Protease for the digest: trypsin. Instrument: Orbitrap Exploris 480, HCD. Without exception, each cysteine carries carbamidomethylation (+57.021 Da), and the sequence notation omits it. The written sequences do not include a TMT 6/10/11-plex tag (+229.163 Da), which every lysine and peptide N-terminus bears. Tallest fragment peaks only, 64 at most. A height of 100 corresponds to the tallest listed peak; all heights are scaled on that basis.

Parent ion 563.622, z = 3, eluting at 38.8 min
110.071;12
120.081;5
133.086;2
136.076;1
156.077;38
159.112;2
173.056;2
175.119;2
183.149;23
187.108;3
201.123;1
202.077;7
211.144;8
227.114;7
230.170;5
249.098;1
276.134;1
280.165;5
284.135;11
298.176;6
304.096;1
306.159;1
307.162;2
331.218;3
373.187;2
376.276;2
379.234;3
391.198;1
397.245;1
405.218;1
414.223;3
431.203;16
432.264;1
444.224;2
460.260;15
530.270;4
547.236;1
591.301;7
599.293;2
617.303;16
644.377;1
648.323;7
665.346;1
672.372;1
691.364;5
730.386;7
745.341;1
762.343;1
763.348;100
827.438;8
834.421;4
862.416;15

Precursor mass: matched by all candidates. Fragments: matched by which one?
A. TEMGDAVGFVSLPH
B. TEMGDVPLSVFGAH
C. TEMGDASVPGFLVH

Answer: B

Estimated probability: 99%
Peak identities: 156.077 [y1], 227.114 [y2], 284.135 [y3], 431.203 [y4], 530.270 [y5], 617.303 [y6], 730.386 [y7], 827.438 [y8], 414.223 [y8^2+], 331.218 [b1], 460.260 [b2], 591.301 [b3], 648.323 [b4], 763.348 [b5], 862.416 [b6], 599.293 [y6-H2O], 405.218 [y8-H2O^2+], 745.341 [b5-H2O], 432.264 [a2], 834.421 [a6], 159.112 [SV-CO internal], 173.056 [GD internal], 183.149 [PL-CO internal], 187.108 [SV internal], 201.123 [LS internal], 211.144 [PL internal], 276.134 [FGA internal], 280.165 [PLS-H2O internal], 298.176 [PLS internal], 304.096 [MGD internal], 391.198 [SVFG internal], 397.245 [VPLS internal], 110.071 [immonium H], 120.081 [immonium F], 230.170 [tag ion]